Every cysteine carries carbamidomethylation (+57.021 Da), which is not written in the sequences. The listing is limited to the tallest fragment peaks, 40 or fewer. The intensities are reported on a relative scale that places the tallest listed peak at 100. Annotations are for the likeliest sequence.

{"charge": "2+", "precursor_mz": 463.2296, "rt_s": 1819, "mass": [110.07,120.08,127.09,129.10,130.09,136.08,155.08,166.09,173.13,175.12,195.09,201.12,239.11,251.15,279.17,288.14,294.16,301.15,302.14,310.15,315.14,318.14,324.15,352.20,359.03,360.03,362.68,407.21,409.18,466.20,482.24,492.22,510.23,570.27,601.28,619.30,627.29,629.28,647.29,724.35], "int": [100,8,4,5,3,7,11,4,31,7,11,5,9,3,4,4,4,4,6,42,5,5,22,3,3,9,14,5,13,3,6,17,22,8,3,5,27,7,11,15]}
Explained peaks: {"166.09": "y1+ +F", "279.17": "y2+ +L", "195.09": "b2+ +HG", "294.16": "b3+ +V", "409.18": "b4+ +D", "510.23": "b5+ +T", "647.29": "b6+ +H", "324.15": "b6++", "492.22": "b5-H2O+", "629.28": "b6-H2O+", "315.14": "b6-H2O++", "482.24": "a5+", "619.30": "a6+", "239.11": "internal-TH", "251.15": "internal-HL", "352.20": "internal-THL", "110.07": "imm H", "120.08": "imm F"}
Putative peptide: HGVDTHLF 99%
Mods: none; Chemical formula: C42H60N12O12; Calculated monoisotopic mass: 924.4454 Da; Share of listed intensity explained: 54%; Bonds covered: 6 of 7; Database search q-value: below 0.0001; Cleavage: one end was not made by the enzyme

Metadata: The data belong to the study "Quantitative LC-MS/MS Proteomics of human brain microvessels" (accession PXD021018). The sample analysed here came from Homo sapiens. Label-free quantitative proteomics of microvessels isolated from human brain samples to measure drug-metabolizing enzymes, transporters and other proteins for use in physiologically based pharmacokinetic models. The samples are individual donor brains. Recorded for this sample: material: brain microvessels; extract: tryptic peptides (FASP). The digesting enzyme was trypsin. Instrument and fragmentation method: Q Exactive HF, HCD.